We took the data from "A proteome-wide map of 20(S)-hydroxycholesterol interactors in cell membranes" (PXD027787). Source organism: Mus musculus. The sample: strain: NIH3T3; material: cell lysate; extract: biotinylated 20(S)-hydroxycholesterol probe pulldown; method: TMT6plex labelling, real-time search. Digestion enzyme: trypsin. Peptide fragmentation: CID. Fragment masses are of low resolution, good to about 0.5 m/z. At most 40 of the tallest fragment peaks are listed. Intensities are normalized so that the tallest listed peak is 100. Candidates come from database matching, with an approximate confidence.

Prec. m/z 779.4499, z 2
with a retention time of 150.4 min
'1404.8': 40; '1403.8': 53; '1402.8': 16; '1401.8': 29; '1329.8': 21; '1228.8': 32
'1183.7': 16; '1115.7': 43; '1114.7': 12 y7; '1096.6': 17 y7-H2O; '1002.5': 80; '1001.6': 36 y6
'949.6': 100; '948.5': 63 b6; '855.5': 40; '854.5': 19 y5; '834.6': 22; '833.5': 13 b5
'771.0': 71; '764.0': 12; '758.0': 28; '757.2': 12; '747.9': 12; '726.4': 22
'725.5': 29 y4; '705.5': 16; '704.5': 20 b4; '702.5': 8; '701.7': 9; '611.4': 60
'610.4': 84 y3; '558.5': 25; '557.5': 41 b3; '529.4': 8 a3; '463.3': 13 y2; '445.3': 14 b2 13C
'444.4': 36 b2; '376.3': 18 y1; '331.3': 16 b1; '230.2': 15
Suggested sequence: [TMT6plex]-TLLFEDFSK[TMT6plex] - high, 99%
Calculated mass: 1556.8856 Da
Mass error: -0.2 ppm
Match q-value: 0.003
Protein match: Sigma intracellular receptor 2 (Tmem97, Q8VD00)
Residues: 117-125
Species: Mus musculus
Order not fixed by the main ion series: none